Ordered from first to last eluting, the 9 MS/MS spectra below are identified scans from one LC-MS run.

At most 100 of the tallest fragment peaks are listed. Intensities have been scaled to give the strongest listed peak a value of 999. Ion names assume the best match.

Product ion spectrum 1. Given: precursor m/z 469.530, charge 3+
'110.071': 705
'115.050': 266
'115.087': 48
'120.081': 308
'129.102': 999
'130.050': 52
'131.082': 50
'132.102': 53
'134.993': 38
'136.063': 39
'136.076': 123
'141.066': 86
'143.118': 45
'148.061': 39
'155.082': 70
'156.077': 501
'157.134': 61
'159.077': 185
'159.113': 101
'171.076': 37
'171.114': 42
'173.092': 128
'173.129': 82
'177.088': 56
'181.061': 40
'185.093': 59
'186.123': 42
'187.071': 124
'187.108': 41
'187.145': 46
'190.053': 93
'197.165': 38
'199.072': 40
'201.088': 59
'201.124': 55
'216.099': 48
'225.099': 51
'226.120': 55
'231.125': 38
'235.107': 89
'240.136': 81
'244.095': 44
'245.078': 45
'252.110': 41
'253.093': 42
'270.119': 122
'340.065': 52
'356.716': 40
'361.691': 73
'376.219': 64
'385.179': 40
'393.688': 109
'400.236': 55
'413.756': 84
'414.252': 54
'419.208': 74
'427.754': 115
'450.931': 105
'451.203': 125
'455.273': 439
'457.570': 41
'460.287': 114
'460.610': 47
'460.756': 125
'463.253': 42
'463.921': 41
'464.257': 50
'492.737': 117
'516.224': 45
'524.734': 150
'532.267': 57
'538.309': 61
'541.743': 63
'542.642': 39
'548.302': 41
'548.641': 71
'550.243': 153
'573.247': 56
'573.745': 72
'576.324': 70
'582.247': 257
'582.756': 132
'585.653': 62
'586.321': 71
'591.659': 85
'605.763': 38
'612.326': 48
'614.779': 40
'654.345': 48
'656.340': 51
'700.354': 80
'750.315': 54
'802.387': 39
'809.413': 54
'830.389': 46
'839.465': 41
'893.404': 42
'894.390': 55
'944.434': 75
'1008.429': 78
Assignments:
m/z 110.07: imm(H)
m/z 115.05: b2
m/z 120.08: imm(F)
m/z 156.08: y1
m/z 216.10: a3
m/z 244.10: b3
m/z 252.11: y2-H2O
m/z 253.09: y2-NH3
m/z 270.12: y2
m/z 361.69: y6-CH4SO++
m/z 385.18: y6-NH3++
m/z 393.69: y6++
m/z 451.20: y7++
m/z 492.74: y8-CH4SO++
m/z 516.22: y4
m/z 524.73: y8++
m/z 573.25: y9-H2O++
m/z 573.75: y9-NH3++
m/z 582.25: y9++
Ranked matches:
1. GGEDFDNRM(+15.99)VNH | 99%
Theoretical neutral mass: 1405.5681 Da | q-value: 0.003 | Organism: Homo sapiens | Residues whose order the peaks leave open: N7-R8, M9-V10

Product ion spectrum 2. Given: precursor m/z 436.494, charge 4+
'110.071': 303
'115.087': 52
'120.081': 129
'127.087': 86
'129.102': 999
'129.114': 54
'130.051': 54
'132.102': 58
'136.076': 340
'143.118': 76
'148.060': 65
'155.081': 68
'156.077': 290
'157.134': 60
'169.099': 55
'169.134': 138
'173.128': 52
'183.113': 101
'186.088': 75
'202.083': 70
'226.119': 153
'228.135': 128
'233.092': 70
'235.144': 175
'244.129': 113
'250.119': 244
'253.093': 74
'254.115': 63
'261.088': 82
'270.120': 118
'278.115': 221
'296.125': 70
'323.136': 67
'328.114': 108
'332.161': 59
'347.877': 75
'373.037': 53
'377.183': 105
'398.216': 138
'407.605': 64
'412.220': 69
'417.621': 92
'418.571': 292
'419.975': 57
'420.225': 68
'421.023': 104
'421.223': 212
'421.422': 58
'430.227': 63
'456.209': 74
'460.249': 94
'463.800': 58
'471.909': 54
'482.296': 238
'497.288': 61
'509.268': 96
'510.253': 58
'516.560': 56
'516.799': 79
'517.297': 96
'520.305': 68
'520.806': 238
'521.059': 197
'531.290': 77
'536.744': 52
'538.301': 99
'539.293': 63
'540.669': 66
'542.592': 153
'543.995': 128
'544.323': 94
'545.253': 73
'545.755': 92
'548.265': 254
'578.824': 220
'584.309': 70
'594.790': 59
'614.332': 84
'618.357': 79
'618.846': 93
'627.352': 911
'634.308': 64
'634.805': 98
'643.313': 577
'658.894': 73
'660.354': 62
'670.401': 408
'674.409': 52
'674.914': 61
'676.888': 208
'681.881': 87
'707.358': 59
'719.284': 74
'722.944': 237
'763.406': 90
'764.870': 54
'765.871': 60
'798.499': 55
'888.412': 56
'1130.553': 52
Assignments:
m/z 129.11: imm(R)
m/z 136.08: imm(Y)
m/z 228.14: b2
m/z 328.11: int PDD
m/z 347.88: y9+++
m/z 377.18: int NYV
m/z 418.57: y11+++
m/z 456.21: int PDDK
m/z 463.80: y8++
m/z 578.82: y10++
m/z 584.31: int PDDKK
m/z 627.35: y11++
m/z 670.40: y6
m/z 676.89: y12++
m/z 798.50: y7
Ranked matches:
1. INYVPDDKKPNGRKV | 98%
Theoretical neutral mass: 1741.9475 Da | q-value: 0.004 | Organism: Homo sapiens | Residues whose order the peaks leave open: I1-N2, P10-V15

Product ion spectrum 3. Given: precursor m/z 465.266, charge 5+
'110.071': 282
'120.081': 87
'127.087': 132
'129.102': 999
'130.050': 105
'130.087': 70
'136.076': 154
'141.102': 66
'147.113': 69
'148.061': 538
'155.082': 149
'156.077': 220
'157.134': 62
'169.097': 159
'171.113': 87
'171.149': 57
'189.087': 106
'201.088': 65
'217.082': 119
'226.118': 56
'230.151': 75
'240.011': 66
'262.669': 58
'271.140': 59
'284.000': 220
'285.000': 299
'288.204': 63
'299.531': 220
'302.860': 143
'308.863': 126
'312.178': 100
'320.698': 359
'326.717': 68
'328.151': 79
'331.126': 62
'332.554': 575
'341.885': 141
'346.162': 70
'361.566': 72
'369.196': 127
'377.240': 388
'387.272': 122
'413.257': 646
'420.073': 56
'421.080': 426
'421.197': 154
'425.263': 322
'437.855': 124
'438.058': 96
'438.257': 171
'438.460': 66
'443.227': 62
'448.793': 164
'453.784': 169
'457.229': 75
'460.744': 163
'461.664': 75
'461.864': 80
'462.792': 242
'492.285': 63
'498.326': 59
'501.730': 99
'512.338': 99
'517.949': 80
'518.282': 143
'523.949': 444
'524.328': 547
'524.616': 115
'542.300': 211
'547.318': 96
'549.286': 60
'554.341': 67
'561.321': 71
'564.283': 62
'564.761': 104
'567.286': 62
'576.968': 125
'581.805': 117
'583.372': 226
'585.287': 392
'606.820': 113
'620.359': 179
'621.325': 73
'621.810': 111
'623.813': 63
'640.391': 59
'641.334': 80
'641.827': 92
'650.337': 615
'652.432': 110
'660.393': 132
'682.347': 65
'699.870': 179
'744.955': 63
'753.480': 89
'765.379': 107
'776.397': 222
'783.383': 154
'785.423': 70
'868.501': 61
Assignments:
m/z 110.07: imm(H)
m/z 156.08: y1
m/z 262.67: y4++
m/z 308.86: b8+++
m/z 312.18: y2
m/z 320.70: b5++
m/z 326.72: y5++
m/z 331.13: int TND
m/z 341.89: b9+++
m/z 377.24: y6++
m/z 413.26: b7++
m/z 425.26: y3
m/z 453.78: b8-H2O++
m/z 461.66: parent-H2O^5
m/z 461.86: parent-NH3^5
m/z 462.79: b8++
m/z 523.95: b14+++
m/z 524.33: y4
m/z 542.30: y9++
m/z 606.82: y10++
m/z 620.36: b11++
m/z 640.39: b5
m/z 641.33: y11-H2O++
m/z 641.83: y11-NH3++
m/z 650.34: y11++
m/z 652.43: y5
m/z 699.87: y12++
m/z 753.48: y6
m/z 785.42: b14++
m/z 868.50: y7
Ranked matches:
1. RRIVDGKVVSETNDTKVLRH | 99%
Theoretical neutral mass: 2321.2928 Da | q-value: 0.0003 | Organism: Homo sapiens | Residues whose order the peaks leave open: R1-D5, G6-K7, T12-N13

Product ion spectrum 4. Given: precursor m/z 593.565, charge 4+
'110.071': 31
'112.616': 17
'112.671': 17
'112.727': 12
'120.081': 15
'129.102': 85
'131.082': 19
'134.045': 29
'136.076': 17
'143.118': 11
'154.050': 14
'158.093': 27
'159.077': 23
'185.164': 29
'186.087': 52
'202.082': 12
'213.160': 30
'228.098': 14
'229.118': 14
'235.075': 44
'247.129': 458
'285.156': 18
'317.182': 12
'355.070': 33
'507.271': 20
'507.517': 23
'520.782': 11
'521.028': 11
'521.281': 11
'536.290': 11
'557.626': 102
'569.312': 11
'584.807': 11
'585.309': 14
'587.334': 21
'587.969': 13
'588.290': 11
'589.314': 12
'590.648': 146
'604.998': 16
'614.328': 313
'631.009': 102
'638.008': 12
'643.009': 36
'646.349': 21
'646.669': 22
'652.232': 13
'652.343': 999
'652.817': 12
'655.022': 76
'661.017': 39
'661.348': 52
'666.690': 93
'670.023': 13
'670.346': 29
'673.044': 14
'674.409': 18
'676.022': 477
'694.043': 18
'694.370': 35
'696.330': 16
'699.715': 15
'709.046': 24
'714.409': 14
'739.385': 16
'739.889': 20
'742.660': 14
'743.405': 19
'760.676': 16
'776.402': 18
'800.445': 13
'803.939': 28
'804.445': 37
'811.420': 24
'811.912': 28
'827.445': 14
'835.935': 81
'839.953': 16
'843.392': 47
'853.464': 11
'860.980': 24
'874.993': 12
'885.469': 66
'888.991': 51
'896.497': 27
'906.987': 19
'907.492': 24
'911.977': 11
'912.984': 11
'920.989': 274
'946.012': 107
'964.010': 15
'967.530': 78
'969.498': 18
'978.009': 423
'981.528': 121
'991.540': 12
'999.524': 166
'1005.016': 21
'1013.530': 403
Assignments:
m/z 134.05: y1
m/z 158.09: int AN-CO
m/z 185.16: int VL-CO
m/z 186.09: int AN
m/z 213.16: int VL
m/z 229.12: y2-H2O
m/z 235.08: b2
m/z 247.13: y2
m/z 285.16: int VAN
m/z 557.63: b15+++
m/z 589.31: parent-NH3++++
m/z 590.65: b16+++
m/z 614.33: b17+++
m/z 652.34: b18+++
m/z 676.02: b19+++
m/z 709.05: b20+++
m/z 835.94: b15++
m/z 885.47: b16++
m/z 911.98: b17-H2O++
m/z 920.99: b17++
m/z 969.50: b18-NH3++
m/z 978.01: b18++
m/z 1005.02: b19-NH3++
m/z 1013.53: b19++
Ranked matches:
1. SM(+15.99)IKKPRPTRAEGSDVANAVLD | 90%
Theoretical neutral mass: 2370.2325 Da | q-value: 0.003 | Organism: Homo sapiens | Residues whose order the peaks leave open: S1-M2, I3-D15

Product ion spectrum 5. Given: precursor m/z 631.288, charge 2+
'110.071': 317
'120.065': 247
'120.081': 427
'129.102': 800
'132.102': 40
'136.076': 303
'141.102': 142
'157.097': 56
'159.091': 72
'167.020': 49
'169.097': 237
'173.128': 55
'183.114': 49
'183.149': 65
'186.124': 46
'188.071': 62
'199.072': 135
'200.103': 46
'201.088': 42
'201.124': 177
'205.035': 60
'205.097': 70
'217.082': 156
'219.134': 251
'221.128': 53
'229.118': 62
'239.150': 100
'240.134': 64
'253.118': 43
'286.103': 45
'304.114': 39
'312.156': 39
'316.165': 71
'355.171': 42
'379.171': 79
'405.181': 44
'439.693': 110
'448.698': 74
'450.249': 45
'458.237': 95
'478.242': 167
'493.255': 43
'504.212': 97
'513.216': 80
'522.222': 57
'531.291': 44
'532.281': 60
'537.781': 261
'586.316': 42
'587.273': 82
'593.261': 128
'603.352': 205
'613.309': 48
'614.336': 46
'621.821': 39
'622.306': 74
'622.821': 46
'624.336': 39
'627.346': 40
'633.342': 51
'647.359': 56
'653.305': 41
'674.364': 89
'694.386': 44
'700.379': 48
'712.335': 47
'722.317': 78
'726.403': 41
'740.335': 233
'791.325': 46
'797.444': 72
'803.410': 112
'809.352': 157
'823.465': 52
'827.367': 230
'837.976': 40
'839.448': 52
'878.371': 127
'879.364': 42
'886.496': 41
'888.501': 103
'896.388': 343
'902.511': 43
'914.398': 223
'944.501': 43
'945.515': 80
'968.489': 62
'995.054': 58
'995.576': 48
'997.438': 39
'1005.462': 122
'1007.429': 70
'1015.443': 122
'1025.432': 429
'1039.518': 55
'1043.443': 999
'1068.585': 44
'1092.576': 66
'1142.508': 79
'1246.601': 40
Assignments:
m/z 110.07: imm(H)
m/z 120.07: y1
m/z 120.08: imm(F)
m/z 157.10: a2
m/z 199.07: int SE-H2O
m/z 201.12: y2-H2O
m/z 217.08: int SE
m/z 219.13: y2
m/z 229.12: int EV
m/z 286.10: int SSE-H2O
m/z 304.11: int SSE
m/z 379.17: b4
m/z 405.18: b8-H2O++
m/z 448.70: b9-H2O++
m/z 478.24: b5
m/z 513.22: b10-H2O++
m/z 522.22: b10++
m/z 593.26: b6
m/z 653.31: int PGHVDF
m/z 712.34: a7
m/z 722.32: b7-H2O
m/z 740.34: b7
m/z 809.35: b8-H2O
m/z 827.37: b8
m/z 896.39: b9-H2O
m/z 914.40: b9
m/z 1015.44: a10
m/z 1025.43: b10-H2O
m/z 1043.44: b10
m/z 1142.51: b11
Ranked matches:
1. SPGHVDFSSEVT | 99%
Theoretical neutral mass: 1260.5622 Da | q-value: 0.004 | Organism: Homo sapiens | Residues whose order the peaks leave open: S1-H4

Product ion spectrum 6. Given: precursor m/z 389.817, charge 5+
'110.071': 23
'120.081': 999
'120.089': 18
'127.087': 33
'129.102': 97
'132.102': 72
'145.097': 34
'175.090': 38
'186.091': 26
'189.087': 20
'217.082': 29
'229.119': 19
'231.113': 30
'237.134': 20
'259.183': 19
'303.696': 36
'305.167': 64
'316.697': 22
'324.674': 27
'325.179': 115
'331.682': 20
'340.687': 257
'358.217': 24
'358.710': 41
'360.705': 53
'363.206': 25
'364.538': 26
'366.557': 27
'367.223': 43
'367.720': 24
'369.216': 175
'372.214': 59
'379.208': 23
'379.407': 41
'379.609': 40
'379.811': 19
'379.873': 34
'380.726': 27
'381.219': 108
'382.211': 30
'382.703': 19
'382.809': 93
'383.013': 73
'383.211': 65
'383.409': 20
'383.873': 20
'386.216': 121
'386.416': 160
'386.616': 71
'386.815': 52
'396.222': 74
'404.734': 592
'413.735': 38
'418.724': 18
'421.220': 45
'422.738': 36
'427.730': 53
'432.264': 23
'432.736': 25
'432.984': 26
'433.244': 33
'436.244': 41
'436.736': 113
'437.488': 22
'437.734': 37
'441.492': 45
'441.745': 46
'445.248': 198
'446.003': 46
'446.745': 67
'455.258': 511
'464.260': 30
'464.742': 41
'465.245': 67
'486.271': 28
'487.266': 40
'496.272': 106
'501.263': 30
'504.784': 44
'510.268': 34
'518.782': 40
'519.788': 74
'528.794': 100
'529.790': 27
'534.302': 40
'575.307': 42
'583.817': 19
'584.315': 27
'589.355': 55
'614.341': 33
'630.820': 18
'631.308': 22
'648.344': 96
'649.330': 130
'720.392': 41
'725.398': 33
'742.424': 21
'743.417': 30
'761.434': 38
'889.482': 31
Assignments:
m/z 120.08: imm(F)
m/z 129.10: y1-H2O
m/z 189.09: int SE-CO
m/z 217.08: int SE
m/z 303.70: y4++
m/z 316.70: b5++
m/z 360.71: y5-NH3++
m/z 369.22: y5++
m/z 372.21: b6-H2O++
m/z 379.87: b9+++
m/z 381.22: b6++
m/z 386.22: parent-H2O^5
m/z 386.42: parent-NH3^5
m/z 386.62: parent-NH3^5 13C
m/z 386.82: parent-NH3^5 13C2
m/z 396.22: y6-NH3++
m/z 404.73: y6++
m/z 436.24: b7-H2O++
m/z 436.74: b7-NH3++
m/z 445.25: b7++
m/z 446.75: y7-NH3++
m/z 455.26: y7++
m/z 486.27: int RISE
m/z 510.27: b8-NH3++
m/z 518.78: b8++
m/z 519.79: y8-H2O++
m/z 528.79: y8++
m/z 583.82: y9-H2O++
m/z 589.36: y4-NH3
m/z 648.34: y10-H2O++
m/z 720.39: y5-NH3
m/z 743.42: b6-H2O
m/z 761.43: b6
m/z 889.48: b7
Ranked matches:
1. FKRISEQFTAMFRRK | 99%
Theoretical neutral mass: 1944.0516 Da | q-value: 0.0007 | Residues whose order the peaks leave open: F1-S5, F12-K15

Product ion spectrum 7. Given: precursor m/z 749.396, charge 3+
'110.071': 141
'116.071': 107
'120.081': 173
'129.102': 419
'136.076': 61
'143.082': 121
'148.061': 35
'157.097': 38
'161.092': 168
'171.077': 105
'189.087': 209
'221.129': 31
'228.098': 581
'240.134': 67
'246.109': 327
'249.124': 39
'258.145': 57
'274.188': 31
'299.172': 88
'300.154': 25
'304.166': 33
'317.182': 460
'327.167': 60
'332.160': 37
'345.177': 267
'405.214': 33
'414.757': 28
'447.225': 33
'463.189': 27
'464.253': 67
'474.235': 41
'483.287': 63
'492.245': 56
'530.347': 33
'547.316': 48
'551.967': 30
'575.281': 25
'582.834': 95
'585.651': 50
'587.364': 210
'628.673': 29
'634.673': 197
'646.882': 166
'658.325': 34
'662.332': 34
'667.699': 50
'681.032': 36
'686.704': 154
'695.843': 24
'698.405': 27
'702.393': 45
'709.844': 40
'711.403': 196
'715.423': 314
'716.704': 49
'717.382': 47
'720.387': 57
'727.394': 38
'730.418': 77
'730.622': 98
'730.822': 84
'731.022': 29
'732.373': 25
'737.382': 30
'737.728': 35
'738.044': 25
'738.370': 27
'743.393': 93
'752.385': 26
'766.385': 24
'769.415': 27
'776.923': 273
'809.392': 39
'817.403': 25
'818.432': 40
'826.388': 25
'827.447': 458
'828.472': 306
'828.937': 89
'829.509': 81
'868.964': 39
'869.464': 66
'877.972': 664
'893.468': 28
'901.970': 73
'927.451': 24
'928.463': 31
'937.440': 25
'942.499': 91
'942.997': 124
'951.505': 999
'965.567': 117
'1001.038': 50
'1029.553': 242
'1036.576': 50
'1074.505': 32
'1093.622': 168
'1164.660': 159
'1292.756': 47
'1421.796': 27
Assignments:
m/z 110.07: imm(H)
m/z 120.08: imm(F)
m/z 129.10: int GV-CO
m/z 157.10: int GV
m/z 161.09: a2
m/z 171.08: b2-H2O
m/z 189.09: b2
m/z 221.13: int FT-CO
m/z 228.10: b3-H2O
m/z 240.13: int EK-H2O
m/z 246.11: b3
m/z 249.12: int FT
m/z 258.15: int EK
m/z 274.19: y2
m/z 299.17: int LQG
m/z 304.17: int GVF
m/z 317.18: a4
m/z 327.17: b4-H2O
m/z 345.18: b4
m/z 405.21: int TGVF
m/z 414.76: y8++
m/z 463.19: int TTME
m/z 464.25: a5
m/z 474.24: b5-H2O
m/z 483.29: y9++
m/z 492.25: b5
m/z 530.35: y5
m/z 547.32: y11++
m/z 575.28: b6-H2O
m/z 582.83: y12++
m/z 587.36: y6
m/z 646.88: y13++
m/z 667.70: y19+++
m/z 686.70: y20+++
m/z 702.39: y14-H2O++
m/z 709.84: b14++
m/z 711.40: y14++
m/z 715.42: y7
m/z 720.39: y21+++
m/z 743.39: parent-H2O+++
m/z 766.39: b15++
m/z 776.92: y15++
m/z 827.45: y16++
m/z 868.96: y17-H2O++
m/z 869.46: y17-NH3++
m/z 877.97: y17++
m/z 942.50: y18-H2O++
m/z 943.00: y18-NH3++
m/z 951.51: y18++
m/z 965.57: y9
m/z 1001.04: y19++
m/z 1029.55: y20++
m/z 1093.62: y11
m/z 1164.66: y12
m/z 1292.76: y13
m/z 1421.80: y14
Ranked matches:
1. STGVFTTMEKAGAHLQGGAKRV | 99%
Theoretical neutral mass: 2245.1637 Da | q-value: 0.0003 | Organism: Homo sapiens | Residues whose order the peaks leave open: G12-A13, G18-K20, R21-V22

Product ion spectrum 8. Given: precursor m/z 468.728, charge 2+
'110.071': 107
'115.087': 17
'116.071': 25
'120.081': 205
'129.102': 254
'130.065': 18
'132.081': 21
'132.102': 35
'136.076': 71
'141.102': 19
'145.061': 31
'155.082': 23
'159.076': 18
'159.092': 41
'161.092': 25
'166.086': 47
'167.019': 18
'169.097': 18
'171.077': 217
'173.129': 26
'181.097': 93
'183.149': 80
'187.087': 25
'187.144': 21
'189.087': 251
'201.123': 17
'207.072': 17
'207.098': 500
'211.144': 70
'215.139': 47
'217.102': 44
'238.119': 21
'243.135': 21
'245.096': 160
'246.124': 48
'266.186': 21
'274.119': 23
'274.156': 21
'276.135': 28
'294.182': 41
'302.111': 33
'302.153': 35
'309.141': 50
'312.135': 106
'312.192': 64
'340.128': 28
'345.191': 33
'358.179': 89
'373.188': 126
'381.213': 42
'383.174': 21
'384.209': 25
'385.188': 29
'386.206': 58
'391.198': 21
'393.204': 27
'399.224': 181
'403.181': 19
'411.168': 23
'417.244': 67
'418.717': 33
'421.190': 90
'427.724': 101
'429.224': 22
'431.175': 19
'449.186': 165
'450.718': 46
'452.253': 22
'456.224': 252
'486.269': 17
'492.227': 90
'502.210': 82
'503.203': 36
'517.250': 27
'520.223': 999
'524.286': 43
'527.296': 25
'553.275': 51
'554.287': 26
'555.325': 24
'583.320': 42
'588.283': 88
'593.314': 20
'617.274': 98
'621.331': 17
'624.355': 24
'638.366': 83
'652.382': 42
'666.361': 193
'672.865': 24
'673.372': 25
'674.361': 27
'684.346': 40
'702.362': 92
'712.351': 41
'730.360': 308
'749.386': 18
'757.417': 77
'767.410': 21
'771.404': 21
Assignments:
m/z 120.08: imm(F)
m/z 141.10: int AP-CO
m/z 155.08: int PG
m/z 169.10: int AP
m/z 181.10: b2-CH4SO
m/z 183.15: int PL-CO
m/z 187.14: int LT-CO
m/z 189.09: y2-H2O
m/z 207.10: y2
m/z 211.14: int PL
m/z 215.14: int LT
m/z 217.10: a2
m/z 238.12: b3-CH4SO
m/z 245.10: b2
m/z 274.12: a3
m/z 276.14: int GFA
m/z 294.18: int PLT-H2O
m/z 302.15: int PGF
m/z 312.19: int PLT
m/z 373.19: int PGFA
m/z 385.19: b4-CH4SO
m/z 399.22: y4-H2O
m/z 421.19: a4
m/z 431.18: b4-H2O
m/z 449.19: b4
m/z 456.22: b5-CH4SO
m/z 492.23: a5
m/z 502.21: b5-H2O
m/z 520.22: b5
m/z 553.28: b6-CH4SO
m/z 583.32: int PGFAPL
m/z 617.27: b6
m/z 666.36: b7-CH4SO
m/z 702.36: a7
m/z 712.35: b7-H2O
m/z 730.36: b7
m/z 767.41: b8-CH4SO
m/z 771.40: y8-H2O
Ranked matches:
1. M(+15.99)PGFAPLTS | 98%
Theoretical neutral mass: 935.4423 Da | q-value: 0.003 | Residues whose order the peaks leave open: M1-P2, G3-F4, T8-S9

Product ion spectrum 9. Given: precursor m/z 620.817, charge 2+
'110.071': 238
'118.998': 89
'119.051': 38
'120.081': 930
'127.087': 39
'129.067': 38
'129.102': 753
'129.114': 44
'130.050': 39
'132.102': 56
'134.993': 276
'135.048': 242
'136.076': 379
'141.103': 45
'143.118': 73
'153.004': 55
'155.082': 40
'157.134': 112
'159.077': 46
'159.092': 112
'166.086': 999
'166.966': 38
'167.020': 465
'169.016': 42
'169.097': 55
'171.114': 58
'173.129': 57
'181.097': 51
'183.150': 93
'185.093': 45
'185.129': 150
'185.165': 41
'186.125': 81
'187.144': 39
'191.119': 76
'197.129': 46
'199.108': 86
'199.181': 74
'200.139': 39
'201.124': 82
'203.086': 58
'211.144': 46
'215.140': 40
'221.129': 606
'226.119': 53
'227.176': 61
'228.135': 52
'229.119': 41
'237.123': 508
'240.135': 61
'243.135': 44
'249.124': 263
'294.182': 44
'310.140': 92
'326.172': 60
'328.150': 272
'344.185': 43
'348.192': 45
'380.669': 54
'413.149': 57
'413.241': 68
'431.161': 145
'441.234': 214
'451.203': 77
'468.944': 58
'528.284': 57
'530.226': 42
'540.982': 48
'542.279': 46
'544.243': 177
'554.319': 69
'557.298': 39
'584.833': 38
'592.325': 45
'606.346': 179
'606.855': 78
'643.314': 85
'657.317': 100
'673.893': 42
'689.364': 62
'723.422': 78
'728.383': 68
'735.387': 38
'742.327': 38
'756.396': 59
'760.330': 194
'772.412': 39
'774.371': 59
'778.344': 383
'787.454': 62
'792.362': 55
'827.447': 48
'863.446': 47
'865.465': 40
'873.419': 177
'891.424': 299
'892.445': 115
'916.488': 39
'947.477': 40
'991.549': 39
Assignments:
m/z 120.08: imm(F)
m/z 166.09: y1
m/z 221.13: a2
m/z 237.12: y2
m/z 249.12: b2
m/z 310.14: int PTE-H2O
m/z 326.17: int TEI-H2O
m/z 328.15: int PTE
m/z 344.19: int TEI
m/z 348.19: b3
m/z 431.16: int CPTE
m/z 441.23: int PTEI
m/z 451.20: b4
m/z 554.32: int PTEII
m/z 760.33: b7-H2O
m/z 778.34: b7
m/z 873.42: b8-H2O
m/z 891.42: b8
Ranked matches:
1. TFVCPTEIIAF | 99%
Theoretical neutral mass: 1239.6209 Da | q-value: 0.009 | Residues whose order the peaks leave open: T1-F2, P5-E7

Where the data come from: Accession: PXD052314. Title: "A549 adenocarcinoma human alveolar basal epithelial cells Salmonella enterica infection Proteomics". Species listed for the study: Escherichia coli and Homo sapiens. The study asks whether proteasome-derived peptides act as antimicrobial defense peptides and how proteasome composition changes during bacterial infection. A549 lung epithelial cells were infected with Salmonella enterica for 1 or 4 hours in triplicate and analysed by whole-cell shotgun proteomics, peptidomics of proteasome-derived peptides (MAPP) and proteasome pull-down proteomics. A549 cells infected with Salmonella enterica; MAPP proteasome-peptide isolation, proteasome pull-down and whole-cell extract; trypsin digestion for shotgun; label-free LC-MS/MS on Orbitrap Exploris 480. Sample conditions: strain: A549; material: cells. Which protease was used? None; the peptides were measured undigested. The spectra come from Orbitrap Exploris 480, and fragmentation was by HCD.